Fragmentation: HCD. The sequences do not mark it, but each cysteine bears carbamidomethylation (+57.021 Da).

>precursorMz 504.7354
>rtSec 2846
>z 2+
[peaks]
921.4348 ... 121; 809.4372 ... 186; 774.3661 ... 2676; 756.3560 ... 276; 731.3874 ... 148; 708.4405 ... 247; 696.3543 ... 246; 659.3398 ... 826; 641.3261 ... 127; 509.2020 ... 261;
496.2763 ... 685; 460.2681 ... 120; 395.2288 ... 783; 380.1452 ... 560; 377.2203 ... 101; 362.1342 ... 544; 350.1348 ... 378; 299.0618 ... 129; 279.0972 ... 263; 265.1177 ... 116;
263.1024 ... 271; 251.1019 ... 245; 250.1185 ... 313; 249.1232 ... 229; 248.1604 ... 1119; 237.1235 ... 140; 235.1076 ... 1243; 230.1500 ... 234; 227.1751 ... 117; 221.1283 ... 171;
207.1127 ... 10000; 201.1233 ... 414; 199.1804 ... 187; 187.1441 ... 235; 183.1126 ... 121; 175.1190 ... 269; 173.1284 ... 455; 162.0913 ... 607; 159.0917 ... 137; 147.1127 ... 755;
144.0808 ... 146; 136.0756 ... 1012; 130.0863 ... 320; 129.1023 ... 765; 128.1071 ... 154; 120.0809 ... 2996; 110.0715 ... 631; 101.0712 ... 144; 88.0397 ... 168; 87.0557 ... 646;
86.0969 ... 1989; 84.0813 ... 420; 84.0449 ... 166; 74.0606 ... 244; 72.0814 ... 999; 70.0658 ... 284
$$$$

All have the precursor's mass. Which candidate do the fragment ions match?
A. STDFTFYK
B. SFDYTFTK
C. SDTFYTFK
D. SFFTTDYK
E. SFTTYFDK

Best fit: B
The counts of b and y ions that match are 2 for A, 9 for B, 3 for C, 4 for D and 4 for E.

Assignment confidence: confident
Peak labels: {"a2": 207.1127, "imm(F)": 120.0809, "y6": 774.3661, "b2": 235.1076, "y2": 248.1604, "imm(Y)": 136.0756, "y5": 659.3398, "y3": 395.2288, "y1-H2O": 129.1023, "y1": 147.1127, "y4": 496.2763, "internal DYT": 380.1452, "internal DYT-H2O": 362.1342, "imm(K-NH3)": 84.0813, "b3": 350.1348, "y1-NH3": 130.0863, "y6-H2O": 756.3560, "internal FD": 263.1024, "internal DY": 279.0972, "internal DY-CO": 251.1019, "imm(T)": 74.0606, "y2-H2O": 230.1500, "internal TF": 249.1232, "internal TF-CO": 221.1283, "imm(D)": 88.0397, "internal YT-CO": 237.1235, "y5-H2O": 641.3261, "y7": 921.4348, "internal YT": 265.1177, "y3-H2O": 377.2203}